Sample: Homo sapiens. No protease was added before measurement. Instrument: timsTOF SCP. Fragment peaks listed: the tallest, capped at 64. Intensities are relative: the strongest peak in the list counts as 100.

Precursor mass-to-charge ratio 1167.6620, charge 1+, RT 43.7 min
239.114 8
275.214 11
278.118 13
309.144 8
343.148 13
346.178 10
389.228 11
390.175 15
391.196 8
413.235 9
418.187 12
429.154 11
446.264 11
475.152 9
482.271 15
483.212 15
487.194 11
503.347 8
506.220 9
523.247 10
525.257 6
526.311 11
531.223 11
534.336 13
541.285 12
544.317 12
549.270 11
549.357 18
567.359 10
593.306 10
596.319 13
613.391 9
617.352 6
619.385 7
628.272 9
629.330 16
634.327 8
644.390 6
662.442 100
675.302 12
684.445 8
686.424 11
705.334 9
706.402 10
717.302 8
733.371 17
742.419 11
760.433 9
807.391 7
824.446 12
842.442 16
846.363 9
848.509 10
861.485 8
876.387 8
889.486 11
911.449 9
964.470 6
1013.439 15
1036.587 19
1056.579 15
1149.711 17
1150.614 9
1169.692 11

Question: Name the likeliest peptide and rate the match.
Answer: NYIDKVRFL
Posterior probability: 0.98
Alternatives: -

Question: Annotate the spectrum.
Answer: b2 = 278.118, b3 = 391.196, b4 = 506.220, y4 = 534.336, b5 = 634.327, y5 = 662.442, b6 = 733.371, y6-NH3 = 760.433, a7 = 861.485, b7 = 889.486, b8 = 1036.587, prec-NH3 = 1150.614

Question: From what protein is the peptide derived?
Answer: Vimentin (VIM, P08670), residues 116 to 124.

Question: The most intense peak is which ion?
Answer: For m/z 662.442, the assignment is y5: the last 5 residues (KVRFL), charge 1+.